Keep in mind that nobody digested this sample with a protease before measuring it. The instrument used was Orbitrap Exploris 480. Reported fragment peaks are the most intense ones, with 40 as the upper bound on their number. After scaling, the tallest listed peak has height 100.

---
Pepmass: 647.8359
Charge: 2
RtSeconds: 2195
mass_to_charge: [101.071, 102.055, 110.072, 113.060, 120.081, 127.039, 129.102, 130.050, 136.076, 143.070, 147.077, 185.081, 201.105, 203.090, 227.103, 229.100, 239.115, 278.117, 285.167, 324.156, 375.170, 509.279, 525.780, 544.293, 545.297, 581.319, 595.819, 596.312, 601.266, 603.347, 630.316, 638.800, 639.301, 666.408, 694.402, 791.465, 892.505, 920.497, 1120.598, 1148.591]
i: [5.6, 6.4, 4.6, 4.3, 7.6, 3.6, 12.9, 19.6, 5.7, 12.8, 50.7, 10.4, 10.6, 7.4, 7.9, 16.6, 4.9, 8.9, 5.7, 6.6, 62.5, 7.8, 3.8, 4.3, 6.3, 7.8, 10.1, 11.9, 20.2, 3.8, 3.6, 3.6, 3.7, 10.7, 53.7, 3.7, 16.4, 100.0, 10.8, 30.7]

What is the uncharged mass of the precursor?
1293.657 Da, i.e. (m/z − 1.00728) × 2.

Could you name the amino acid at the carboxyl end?
Q = glutamine.

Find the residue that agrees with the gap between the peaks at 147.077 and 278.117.
Measured gap 131.040 versus residue mass 131.040: a match to methionine (M).

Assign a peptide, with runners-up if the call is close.
GARPQALPEPMQ
ID confidence: 0.99
Runners-up: none in contention

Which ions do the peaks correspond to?
y(1) 147.077
y(2) 278.117
y(3) 375.170
y(5) 601.266
b(3) 285.167
b(6) 581.319
b(7) 694.402
b(9) 920.497
b(10)^2 509.279
b(11) 1148.591
y(1)-17 130.050
a(2) 101.071
a(7) 666.408
a(9) 892.505
a(11) 1120.598
internal PM-28 201.105
internal PE 227.103
internal PM 229.100
internal PEP 324.156
immonium E 102.055

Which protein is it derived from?
Chromogranin-A (CHGA, P10645), residues 148 to 159.

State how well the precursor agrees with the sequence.
Calc. m/z 647.8323, error +5.6 ppm.